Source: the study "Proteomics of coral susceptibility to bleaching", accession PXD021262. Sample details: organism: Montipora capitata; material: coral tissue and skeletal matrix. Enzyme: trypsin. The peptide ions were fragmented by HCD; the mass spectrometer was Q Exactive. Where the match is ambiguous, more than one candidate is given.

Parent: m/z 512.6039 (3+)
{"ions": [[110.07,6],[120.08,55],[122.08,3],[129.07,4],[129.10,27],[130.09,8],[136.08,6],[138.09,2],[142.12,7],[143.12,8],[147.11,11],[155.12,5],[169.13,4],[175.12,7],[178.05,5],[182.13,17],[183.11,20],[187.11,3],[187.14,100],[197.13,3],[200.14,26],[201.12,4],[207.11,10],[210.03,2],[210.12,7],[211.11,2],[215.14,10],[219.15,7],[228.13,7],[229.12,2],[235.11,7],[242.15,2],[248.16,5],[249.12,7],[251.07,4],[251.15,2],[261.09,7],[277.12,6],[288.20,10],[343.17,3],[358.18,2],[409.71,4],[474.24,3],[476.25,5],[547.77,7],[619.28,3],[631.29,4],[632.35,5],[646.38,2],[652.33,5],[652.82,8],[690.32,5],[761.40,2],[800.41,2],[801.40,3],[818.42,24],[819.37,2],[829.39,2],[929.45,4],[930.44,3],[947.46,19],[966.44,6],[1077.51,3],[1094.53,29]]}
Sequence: TIQVFEGERPMTK
Reliability: 0.99
Could also be: none found
Modified residues: none
Chemical formula: C67H110N18O21S
Theoretical neutral mass: 1534.7814 Da
Share of listed intensity explained: 67%
Bond coverage: 9 of 12
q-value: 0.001
Measured neutral mass: 1534.790 Da
Explained peaks: 147.11 y1, 248.16 y2, 476.25 y4, 632.35 y5, 761.40 y6, 818.42 y7, 409.71 y7^2, 947.46 y8, 474.24 y8^2, 1094.53 y9, 547.77 y9^2, 215.14 b2, 129.10 y1-H2O, 130.09 y1-NH3, 800.41 y7-H2O, 929.45 y8-H2O, 930.44 y8-NH3, 1077.51 y9-NH3, 652.33 y11-H2O^2, 652.82 y11-NH3^2, 197.13 b2-H2O, 187.14 a2, 200.14 int(QV-CO), 228.13 int(QV), 242.15 int(IQ), 249.12 int(FE-CO), 277.12 int(FE), 343.17 int(GER), 120.08 imm F